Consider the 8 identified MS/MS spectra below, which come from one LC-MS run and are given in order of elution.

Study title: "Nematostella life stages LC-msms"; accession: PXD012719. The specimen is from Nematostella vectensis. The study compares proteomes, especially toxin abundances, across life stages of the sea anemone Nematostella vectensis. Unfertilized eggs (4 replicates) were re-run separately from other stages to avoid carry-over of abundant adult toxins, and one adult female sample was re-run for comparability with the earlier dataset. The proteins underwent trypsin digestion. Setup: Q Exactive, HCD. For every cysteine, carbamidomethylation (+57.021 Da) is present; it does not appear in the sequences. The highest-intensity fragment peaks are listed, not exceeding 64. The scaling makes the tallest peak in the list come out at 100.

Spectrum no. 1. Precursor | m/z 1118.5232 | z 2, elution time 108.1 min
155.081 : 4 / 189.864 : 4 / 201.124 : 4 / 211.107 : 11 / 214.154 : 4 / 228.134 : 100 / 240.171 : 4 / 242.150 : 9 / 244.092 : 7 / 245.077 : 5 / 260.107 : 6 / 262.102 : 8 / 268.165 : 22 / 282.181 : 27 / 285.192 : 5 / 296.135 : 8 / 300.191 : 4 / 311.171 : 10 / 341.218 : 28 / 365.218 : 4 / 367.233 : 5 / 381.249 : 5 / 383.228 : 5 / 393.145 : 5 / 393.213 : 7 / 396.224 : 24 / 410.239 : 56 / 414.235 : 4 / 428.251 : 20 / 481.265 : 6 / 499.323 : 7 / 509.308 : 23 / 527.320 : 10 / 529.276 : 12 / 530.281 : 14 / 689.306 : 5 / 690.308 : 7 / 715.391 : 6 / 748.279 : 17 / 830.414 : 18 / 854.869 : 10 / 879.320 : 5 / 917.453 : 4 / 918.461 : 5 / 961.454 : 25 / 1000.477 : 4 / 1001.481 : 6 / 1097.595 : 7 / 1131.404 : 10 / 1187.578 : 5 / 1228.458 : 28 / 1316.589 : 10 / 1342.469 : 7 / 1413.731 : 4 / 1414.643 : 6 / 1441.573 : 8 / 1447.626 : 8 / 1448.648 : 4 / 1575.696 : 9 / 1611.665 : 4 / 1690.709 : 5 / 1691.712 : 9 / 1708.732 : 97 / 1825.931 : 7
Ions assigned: 228.134 b2; 1708.732 y15; 410.239 b4-H2O; 1228.458 y10; 341.218 b3; 282.181 internal LSV-H2O; 509.308 b5-H2O; 268.165 internal PGI; 428.251 b4; 748.279 y6; 211.107 b2-NH3; 311.171 internal VNP; 854.869 y15++; 1131.404 y9; 527.320 b5; 1691.712 y15-NH3; 242.150 internal QL; 262.102 y2; 1441.573 y12; 244.092 y2-H2O; 499.323 a5; 260.107 internal MQ; 879.320 y7; 245.077 y2-NH3; 367.233 internal VPGI; 1690.709 y15-H2O; 393.145 y3; 214.154 internal QL-CO; 155.081 internal PG; 1611.665 y14; 201.124 internal LS; 300.191 internal LSV
Best hit: VQLSVPGIVNPHDMPEEMQD with an M+1 precursor
Certainty: confident, 99%
Intensity explained: 69%
Bonds covered: 12 of 19

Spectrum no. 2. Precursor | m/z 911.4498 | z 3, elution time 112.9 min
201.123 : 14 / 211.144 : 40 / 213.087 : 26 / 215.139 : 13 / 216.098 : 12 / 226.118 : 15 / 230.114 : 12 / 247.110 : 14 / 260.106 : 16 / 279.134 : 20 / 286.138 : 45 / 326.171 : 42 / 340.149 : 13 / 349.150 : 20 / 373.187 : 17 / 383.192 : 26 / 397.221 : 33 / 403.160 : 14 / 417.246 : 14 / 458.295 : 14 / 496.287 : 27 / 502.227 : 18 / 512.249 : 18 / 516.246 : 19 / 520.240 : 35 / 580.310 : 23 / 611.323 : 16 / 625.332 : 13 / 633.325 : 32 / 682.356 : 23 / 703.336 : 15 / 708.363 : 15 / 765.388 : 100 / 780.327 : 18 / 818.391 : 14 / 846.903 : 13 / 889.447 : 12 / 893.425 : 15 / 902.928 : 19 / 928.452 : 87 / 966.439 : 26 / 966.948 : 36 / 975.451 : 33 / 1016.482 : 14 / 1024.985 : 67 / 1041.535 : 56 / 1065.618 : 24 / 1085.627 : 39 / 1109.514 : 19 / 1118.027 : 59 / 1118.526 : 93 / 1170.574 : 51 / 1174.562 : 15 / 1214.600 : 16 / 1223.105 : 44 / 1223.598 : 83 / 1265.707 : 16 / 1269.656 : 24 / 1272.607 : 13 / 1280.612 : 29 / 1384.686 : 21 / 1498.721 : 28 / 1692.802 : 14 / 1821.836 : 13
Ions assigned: 765.388 y6; 1118.526 y19++ 13C; 928.452 y7; 1223.598 y21++ 13C; 1024.985 y18++; 1118.027 y19++; 1041.535 y8; 1170.574 y9; 286.138 b3; 1223.105 y21++; 326.171 internal DPL; 211.144 internal PL; 966.948 y17-NH3++; 397.221 internal PLW; 975.451 y17++; 1280.612 y22++; 1498.721 y12; 383.192 b4; 213.087 internal DP; 966.439 y17-H2O++; 1269.656 y10; 682.356 b6; 580.310 y4; 1384.686 y11; 349.150 internal YGQ; 1109.514 y19-NH3++; 512.249 internal DPLW; 1214.600 b12-H2O; 893.425 b17-NH3++; 1174.562 y20++; 708.363 y5; 1692.802 y14; 818.391 y13++; 417.246 y3; 1016.482 y18-NH3++; 625.332 internal PLWVE; 846.903 y14++
Best hit: AVDPLWVEGAGHNDVELYGQYLER with an M+2 precursor
Certainty: confident, 99%
Intensity explained: 72%
Bonds covered: 18 of 23
Protein: palmitoyl-protein hydrolase (NEMVEDRAFT_v1g181382, A7RS48)
Location: 252-275

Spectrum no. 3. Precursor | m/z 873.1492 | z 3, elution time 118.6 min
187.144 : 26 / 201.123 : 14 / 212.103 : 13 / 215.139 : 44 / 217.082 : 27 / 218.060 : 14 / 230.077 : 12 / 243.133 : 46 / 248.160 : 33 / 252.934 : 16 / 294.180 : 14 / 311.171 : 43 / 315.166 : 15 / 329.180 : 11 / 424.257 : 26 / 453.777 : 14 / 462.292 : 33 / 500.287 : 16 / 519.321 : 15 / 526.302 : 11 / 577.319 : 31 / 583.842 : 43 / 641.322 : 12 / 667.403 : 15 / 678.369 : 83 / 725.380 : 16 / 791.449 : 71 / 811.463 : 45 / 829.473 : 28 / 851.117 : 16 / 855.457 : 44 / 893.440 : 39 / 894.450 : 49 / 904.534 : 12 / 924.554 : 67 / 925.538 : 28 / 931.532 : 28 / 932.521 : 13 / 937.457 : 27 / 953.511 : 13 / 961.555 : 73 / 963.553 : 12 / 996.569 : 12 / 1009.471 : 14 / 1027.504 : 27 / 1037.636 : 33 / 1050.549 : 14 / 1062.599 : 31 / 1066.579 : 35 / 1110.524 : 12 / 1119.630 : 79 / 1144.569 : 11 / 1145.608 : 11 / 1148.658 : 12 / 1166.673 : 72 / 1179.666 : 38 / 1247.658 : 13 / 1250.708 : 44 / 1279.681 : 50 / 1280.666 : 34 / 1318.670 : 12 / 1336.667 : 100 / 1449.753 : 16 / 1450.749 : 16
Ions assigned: 1336.667 y13; 678.369 y6; 1119.630 y11; 961.555 y9; 1166.673 b11; 791.449 y7; 924.554 b9; 243.133 internal LE; 811.463 b8; 215.139 internal LT; 583.842 b11++; 1179.666 y22++; 248.160 y2; 1037.636 b10; 462.292 y4; 1062.599 y10; 577.319 y5; 217.082 internal TD; 187.144 internal LT-CO; 1450.749 y14 13C; 500.287 b5; 725.380 y14++; 1449.753 y14; 519.321 b10++; 667.403 internal PLTILE; 218.060 internal GC; 453.777 b9-H2O++; 953.511 y18++; 1318.670 y13-H2O; 1148.658 b11-H2O; 904.534 y8; 329.180 internal GTGL
Best hit: VASNKPLTILEIGCGTGLLTDTLTK with an M+2 precursor
Certainty: confident, 99%
Intensity explained: 61%
Bonds covered: 17 of 24
Protein: Methyltransferase type 11 domain-containing protein (NEMVEDRAFT_v1g238915, A7RKE5)
Location: 57-81

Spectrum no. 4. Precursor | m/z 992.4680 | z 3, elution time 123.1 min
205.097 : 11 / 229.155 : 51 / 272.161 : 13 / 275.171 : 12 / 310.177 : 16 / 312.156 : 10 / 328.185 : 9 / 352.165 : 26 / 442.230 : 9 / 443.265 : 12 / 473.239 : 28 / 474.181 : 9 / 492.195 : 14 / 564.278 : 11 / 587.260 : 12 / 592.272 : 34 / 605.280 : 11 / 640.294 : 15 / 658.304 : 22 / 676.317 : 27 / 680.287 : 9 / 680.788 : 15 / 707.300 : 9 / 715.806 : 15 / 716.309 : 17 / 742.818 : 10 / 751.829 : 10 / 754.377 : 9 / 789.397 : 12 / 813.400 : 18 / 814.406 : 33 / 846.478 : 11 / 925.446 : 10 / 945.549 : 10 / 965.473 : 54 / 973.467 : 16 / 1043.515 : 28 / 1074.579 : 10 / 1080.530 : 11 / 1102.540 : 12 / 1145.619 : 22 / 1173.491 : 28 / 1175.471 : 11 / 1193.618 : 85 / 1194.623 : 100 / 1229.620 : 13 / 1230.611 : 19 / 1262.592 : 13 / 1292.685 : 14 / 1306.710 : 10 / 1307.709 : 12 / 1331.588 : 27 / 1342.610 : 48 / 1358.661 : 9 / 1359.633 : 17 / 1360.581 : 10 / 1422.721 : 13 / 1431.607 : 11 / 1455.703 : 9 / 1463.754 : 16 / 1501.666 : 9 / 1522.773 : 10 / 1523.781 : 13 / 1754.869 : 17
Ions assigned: 814.406 y7; 1043.515 y9; 1173.491 b11; 473.239 y3; 716.309 b13++ 13C; 310.177 y2; 680.788 b12++ 13C; 715.806 b13++; 1229.620 y11; 587.260 b11++; 742.818 b14-NH3++; 925.446 y8-NH3; 1501.666 b14; 680.287 b12++; 707.300 b13-NH3++; 1358.661 y12
Best hit: HSYGNANTNDVWAALESVTQGNGIYYK with an M+3 precursor
Certainty: fairly confident, 90%
Intensity explained: 22%
Bonds covered: 10 of 26
Protein: glutamyl aminopeptidase (NEMVEDRAFT_v1g207110, A7S5H5)
Location: 255-281

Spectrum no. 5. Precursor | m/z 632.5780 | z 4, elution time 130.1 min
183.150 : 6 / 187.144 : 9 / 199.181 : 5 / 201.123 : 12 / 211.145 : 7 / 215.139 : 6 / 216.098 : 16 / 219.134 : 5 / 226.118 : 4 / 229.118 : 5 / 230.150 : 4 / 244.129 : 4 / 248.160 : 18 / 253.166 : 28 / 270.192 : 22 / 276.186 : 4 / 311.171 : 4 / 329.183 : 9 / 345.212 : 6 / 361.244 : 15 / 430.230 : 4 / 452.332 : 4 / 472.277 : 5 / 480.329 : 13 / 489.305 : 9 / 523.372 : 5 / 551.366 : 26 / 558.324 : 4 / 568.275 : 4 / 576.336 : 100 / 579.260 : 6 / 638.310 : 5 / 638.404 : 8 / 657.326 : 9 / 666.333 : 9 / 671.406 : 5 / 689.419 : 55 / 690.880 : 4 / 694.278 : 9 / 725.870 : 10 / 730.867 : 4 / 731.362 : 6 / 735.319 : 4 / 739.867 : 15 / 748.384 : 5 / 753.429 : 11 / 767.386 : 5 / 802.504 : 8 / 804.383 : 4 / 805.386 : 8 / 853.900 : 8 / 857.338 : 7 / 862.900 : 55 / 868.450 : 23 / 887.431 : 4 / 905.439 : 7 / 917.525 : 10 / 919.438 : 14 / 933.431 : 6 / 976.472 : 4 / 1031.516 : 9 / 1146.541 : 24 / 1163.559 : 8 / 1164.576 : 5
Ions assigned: 576.336 y5; 862.900 b15++; 689.419 y6; 253.166 b2-NH3; 551.366 b5; 1146.541 b10; 868.450 b8; 270.192 b2; 248.160 y2; 216.098 internal SQ; 361.244 y3; 739.867 b13++; 919.438 b16++; 480.329 b4; 201.123 internal LS; 753.429 b7; 917.525 y8; 489.305 y4; 1031.516 b9; 657.326 b12-H2O++; 187.144 internal LT-CO; 329.183 internal LSQ; 666.333 b12++; 853.900 b15-H2O++; 802.504 y7; 805.386 b14++; 638.404 b6; 211.145 internal PL; 183.150 internal PL-CO; 731.362 b13-H2O++ 13C; 215.139 internal LT; 345.212 y6++; 671.406 y6-H2O; 229.118 internal DL; 472.277 y4-NH3; 523.372 a5; 311.171 internal LSQ-H2O; 452.332 a4; 558.324 y5-H2O; 276.186 b5++; 230.150 y2-H2O; 430.230 internal SQLT; 690.880 y12++; 730.867 b13-H2O++; 244.129 internal N[+0.9840]K
Best hit: LRPLASDDYN[+0.9840]KGFMDLLSQLTK with an M+1 precursor
Certainty: fairly confident, 90%
Intensity explained: 86%
Bonds covered: 17 of 21
Protein: Glucosamine 6-phosphate N-acetyltransferase (NEMVEDRAFT_v1g107874, A7S7U8)
Location: 40-61

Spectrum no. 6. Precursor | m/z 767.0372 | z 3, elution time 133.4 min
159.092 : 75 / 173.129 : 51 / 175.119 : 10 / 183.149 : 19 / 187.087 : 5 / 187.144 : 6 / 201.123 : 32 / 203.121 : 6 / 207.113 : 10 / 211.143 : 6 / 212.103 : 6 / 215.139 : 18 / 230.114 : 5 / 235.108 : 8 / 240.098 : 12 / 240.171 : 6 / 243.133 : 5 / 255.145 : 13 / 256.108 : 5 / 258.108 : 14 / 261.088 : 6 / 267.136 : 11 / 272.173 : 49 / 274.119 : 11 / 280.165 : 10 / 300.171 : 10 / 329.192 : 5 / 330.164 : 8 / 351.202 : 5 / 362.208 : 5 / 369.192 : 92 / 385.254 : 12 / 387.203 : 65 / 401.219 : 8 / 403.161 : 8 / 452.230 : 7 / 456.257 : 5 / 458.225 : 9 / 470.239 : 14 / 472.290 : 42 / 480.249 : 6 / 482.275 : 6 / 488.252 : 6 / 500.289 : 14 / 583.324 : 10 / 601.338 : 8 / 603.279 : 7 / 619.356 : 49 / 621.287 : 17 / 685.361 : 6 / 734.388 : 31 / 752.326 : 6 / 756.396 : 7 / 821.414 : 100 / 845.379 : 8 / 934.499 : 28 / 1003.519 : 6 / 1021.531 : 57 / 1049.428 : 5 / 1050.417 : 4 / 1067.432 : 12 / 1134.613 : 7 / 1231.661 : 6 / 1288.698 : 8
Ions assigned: 821.414 y7; 1021.531 y9; 173.129 internal IS-CO; 272.173 y2; 619.356 y5; 472.290 y4; 201.123 internal IS; 734.388 y6; 934.499 y8; 183.149 internal PI-CO; 215.139 internal IE-CO; 258.108 internal EQ; 255.145 y2-NH3; 1067.432 b9; 385.254 y3; 240.098 internal EQ-H2O; 175.119 y1; 207.113 internal FS-CO; 235.108 internal FS; 1288.698 y12; 601.338 y5-H2O; 1134.613 y10; 211.143 internal PI; 752.326 b6; 1231.661 y11; 1003.519 y9-H2O; 243.133 internal IE; 230.114 internal EQ-CO; 1049.428 b9-H2O; 1050.417 b9-NH3
Best hit: AIEQYM[+15.9949]EEGPISISDFSLPR with an M+1 precursor
Certainty: confident, 99%
Intensity explained: 57%
Bonds covered: 13 of 19
Protein: MACPF domain-containing protein (NEMVEDRAFT_v1g196263, A7RF41)
Location: 508-527

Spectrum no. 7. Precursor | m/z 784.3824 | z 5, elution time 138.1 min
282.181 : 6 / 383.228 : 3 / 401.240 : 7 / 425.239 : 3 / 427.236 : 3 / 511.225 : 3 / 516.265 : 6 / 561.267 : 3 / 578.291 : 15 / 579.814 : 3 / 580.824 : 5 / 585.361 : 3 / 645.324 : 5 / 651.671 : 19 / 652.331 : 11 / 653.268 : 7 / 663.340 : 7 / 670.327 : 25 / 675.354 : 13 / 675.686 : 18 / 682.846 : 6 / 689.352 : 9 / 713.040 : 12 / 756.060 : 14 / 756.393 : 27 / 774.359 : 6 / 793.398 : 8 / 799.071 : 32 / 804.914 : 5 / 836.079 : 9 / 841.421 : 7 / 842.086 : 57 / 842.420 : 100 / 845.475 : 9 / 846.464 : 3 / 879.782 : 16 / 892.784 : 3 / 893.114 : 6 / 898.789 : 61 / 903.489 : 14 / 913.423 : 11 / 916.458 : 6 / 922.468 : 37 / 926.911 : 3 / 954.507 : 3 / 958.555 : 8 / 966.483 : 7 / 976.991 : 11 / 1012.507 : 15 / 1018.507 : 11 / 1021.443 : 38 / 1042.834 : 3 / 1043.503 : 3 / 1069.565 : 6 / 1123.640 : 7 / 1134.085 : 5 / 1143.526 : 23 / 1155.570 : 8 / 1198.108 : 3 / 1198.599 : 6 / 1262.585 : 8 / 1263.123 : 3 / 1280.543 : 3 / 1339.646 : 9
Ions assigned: 842.420 y22+++ 13C; 898.789 y24+++; 842.086 y22+++; 1021.443 b9; 922.468 y25+++; 799.071 y21+++; 756.393 y13++; 651.671 y17+++; 675.686 y18+++ 13C; 879.782 y23+++; 1012.507 y18++; 578.291 y9++; 756.060 y20+++; 903.489 y7; 675.354 y18+++; 713.040 y19+++; 976.991 y17++; 1018.507 y8; 689.352 y5; 1155.570 y9; 401.240 b4; 663.340 b6; 282.181 b3-H2O; 516.265 b5; 774.359 b7-H2O; 1198.599 y21++ 13C; 804.914 y14++; 645.324 b6-H2O; 1198.108 y21++; 561.267 y4; 1280.543 b12; 383.228 b4-H2O
Best hit: VSLTDFENDMAGIEEELAGMRPVSAVHDTLKEQER with an M+1 precursor
Certainty: confident, 99%
Intensity explained: 73%
Bonds covered: 20 of 34
Protein: Uncharacterized protein (NEMVEDRAFT_v1g223229, A7T734)
Location: 838-872

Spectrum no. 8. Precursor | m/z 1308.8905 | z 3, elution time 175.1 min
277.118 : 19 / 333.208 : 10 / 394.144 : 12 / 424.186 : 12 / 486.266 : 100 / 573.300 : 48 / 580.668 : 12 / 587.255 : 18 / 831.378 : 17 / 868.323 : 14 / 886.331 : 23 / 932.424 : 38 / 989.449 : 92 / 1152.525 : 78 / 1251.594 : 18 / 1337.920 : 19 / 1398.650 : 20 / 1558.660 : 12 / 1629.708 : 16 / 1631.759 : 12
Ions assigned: 486.266 y4; 989.449 y9; 1152.525 y10; 573.300 y5; 932.424 y8; 886.331 b7; 1398.650 y12; 277.118 b2; 1251.594 y11; 831.378 y7; 1629.708 y14; 868.323 b7-H2O; 424.186 b3; 1558.660 y13; 394.144 internal FMD
Best hit: EFFMDSEPCTLDCTMFGLLACFVYGTEESPQNK with an M+1 precursor
Certainty: fairly confident, 90%
Intensity explained: 88%
Bonds covered: 13 of 32
Protein: Failed axon connections homolog (NEMVEDRAFT_v1g98829, A7RZI7)
Location: 174-206